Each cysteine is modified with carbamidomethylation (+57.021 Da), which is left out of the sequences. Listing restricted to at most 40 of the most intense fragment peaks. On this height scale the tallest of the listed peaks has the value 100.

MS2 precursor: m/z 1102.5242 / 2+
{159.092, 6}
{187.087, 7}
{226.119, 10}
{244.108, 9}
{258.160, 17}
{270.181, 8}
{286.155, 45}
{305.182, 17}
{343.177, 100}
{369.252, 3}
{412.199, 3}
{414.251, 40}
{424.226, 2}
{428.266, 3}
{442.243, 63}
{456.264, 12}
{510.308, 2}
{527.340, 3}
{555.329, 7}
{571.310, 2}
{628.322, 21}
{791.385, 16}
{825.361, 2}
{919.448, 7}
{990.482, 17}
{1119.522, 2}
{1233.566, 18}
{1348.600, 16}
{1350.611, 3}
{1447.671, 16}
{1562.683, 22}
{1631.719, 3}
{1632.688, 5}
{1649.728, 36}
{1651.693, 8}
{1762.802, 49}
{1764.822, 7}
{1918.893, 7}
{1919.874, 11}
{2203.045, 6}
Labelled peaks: 305.182: y3, 628.322: y5, 791.385: y6, 919.448: y7, 990.482: y8, 1119.522: y9, 1233.566: y10, 1348.600: y11, 1447.671: y12, 1562.683: y13, 1649.728: y14, 825.361: y14(2+), 1918.893: y17, 286.155: b2, 343.177: b3, 442.243: b4, 555.329: b5, 1762.802: b15, 1631.719: y14-H2O, 1632.688: y14-NH3, 258.160: a2, 414.251: a4, 244.108: internal WG, 270.181: internal GVI, 456.264: internal WGVI, 159.092: immonium W
Putative peptide: VWGVISDVDNEAQYWHGTK (near certain)
Monoisotopic mass: 2203.0334 Da | Precursor error: +0.2 ppm | Cleavages seen: 15 of 18 | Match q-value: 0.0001 | Protein: Putative polyketide cyclase/dehydrase (NVIE_011330, A0A060HFH4) | Residues: 17-35 | Protein's organism: Nitrososphaera viennensis | Order not shown by the fragments: V1-W2, G17-K19

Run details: Organism(s): Nitrososphaera viennensis EN76. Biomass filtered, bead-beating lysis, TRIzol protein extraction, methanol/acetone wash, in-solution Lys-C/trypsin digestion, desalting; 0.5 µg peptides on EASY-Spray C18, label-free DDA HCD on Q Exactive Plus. Experimental condition: strain: EN76; material: cells; treatment: copper limitation (TETA chelator); time: 13 days; extract: TRIzol protein extract. The proteins underwent trypsin digestion. Acquisition was done on Q Exactive Plus. Fragment m/z values are singly charged equivalents where a charge could be assigned, and as recorded otherwise.